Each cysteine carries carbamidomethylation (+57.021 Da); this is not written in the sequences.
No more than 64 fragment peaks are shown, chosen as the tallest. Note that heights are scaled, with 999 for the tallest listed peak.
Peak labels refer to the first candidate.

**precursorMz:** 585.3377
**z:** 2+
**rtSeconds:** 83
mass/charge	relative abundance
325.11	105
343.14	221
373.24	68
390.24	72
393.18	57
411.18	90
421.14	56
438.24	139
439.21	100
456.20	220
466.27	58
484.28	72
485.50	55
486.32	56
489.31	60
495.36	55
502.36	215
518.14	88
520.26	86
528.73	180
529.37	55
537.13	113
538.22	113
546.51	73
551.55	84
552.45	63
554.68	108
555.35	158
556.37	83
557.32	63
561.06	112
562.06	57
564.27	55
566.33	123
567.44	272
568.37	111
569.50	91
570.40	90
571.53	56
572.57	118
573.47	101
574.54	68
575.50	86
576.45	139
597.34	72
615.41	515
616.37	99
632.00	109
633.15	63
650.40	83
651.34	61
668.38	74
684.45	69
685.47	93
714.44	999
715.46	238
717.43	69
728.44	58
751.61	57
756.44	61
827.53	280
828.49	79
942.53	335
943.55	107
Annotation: 373.24 y3+; 502.36 y4+; 615.41 y5+; 714.44 y6+; 827.53 y7+; 942.53 y8+; 343.14 b3+; 456.20 b4+; 555.35 b5+; 668.38 b6+; 484.28 y4-H2O+; 597.34 y5-H2O+; 325.11 b3-H2O+; 438.24 b4-H2O+; 650.40 b6-H2O+; 576.45 prec-H2O++; 616.37 y5+ M+1; 715.46 y6+ M+1; 828.49 y7+ M+1; 943.55 y8+ M+1
ID: [Acetyl]-ANDIVIELLK - more likely than not, 80%; alternatively something unlisted - less likely, 20%
Measured neutral mass: 1168.661 Da

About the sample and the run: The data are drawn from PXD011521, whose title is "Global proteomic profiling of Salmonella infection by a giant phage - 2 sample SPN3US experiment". Protein digestion was performed with trypsin. Analysis was carried out on LTQ Orbitrap Velos. Fragments were measured at unit resolution, so match them within 0.5 m/z.